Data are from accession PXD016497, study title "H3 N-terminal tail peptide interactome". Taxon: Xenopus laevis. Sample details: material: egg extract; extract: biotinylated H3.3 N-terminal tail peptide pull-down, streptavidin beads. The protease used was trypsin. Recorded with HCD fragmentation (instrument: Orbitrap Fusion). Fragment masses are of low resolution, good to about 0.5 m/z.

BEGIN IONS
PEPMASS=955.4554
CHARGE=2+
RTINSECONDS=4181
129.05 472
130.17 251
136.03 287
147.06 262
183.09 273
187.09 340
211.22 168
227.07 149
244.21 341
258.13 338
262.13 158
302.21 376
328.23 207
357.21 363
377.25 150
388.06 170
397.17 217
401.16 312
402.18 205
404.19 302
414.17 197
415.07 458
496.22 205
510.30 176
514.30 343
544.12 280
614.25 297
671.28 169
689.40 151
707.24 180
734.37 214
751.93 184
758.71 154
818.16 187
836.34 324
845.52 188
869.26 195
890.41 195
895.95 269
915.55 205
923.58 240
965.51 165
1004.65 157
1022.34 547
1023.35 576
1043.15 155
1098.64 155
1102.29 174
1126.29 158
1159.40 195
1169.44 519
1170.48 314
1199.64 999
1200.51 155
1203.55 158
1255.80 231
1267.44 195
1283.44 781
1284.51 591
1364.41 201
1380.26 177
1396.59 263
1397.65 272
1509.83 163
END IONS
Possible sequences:
* VSVDIINFGEEESNTEK (high, 99%)
Modifications: none; Molecular formula: C81H128N20O33; Share of listed intensity explained: 37%
Ions assigned:
129.05 y1-H2O+
147.06 y1+
187.09 b2+
258.13 a3+
377.25 y3+
401.16 b4+
496.22 b5-H2O+
514.30 b5+
707.24 y6+
836.34 y7+
965.51 y8+
1022.34 y9+
1169.44 y10+
1170.48 y10+ iso1
1203.55 b11+
1283.44 y11+
1284.51 y11+ iso1
1396.59 y12+
1397.65 y12+ iso1